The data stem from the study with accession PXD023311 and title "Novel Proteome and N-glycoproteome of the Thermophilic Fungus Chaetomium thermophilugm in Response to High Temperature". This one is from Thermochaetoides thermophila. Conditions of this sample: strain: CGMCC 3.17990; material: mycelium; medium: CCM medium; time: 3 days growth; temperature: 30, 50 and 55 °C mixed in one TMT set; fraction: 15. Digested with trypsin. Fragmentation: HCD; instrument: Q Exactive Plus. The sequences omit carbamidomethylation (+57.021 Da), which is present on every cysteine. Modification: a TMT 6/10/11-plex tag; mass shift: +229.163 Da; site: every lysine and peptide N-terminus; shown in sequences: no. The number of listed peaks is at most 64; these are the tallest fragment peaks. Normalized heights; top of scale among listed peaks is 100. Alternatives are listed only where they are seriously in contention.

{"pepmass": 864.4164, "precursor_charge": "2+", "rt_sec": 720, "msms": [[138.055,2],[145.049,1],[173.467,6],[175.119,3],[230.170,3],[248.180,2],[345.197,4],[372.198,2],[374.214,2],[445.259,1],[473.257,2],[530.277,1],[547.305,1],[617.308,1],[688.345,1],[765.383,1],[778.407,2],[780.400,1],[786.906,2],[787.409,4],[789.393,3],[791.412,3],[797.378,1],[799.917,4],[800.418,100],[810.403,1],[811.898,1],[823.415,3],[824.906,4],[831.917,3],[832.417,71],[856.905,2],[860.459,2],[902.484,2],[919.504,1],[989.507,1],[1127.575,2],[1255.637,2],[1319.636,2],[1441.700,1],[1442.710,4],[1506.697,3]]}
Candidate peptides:
1. DGAGSATLSM[Oxidation]AM[Oxidation]AGAR (strong)
Cleavages seen: 10 of 15
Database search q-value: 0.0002
Measured neutral mass: 1726.818 Da
Fragment matches: y1 at 175.119; y4 at 374.214; b1 at 345.197; b3 at 473.257; b4 at 530.277; b5 at 617.308; b6 at 688.345; b7 at 789.393; b8 at 902.484; b9 at 989.507; y15-CH4SO at 1319.636; a3 at 445.259; parent-CH4SO²⁺ at 832.417; tag ion at 230.170